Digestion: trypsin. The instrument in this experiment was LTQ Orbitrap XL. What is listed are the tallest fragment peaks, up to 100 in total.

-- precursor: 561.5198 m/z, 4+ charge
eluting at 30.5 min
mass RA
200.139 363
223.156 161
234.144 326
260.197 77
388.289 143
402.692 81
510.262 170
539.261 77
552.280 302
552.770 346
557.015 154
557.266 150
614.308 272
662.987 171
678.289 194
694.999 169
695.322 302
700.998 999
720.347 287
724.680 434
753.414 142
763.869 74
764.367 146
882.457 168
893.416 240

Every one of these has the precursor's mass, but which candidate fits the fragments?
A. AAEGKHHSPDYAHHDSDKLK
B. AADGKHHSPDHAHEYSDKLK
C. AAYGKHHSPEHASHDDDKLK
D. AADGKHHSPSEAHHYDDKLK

It is B, AADGKHHSPDHAHEYSDKLK. Matched b and y fragment ions: 4 for A, 11 for B, 5 for C and 7 for D.

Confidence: 99%
Annotated peaks:
y18+++	700.998
y19+++	724.680
y12++	720.347
y10++	614.308
y8++	510.262
y7+	882.457
precursor-H2O++++	557.015
precursor-NH3++++	557.266
y3+	388.289
y6+	753.414
b8++	402.692
y2+	260.197
y13++	763.869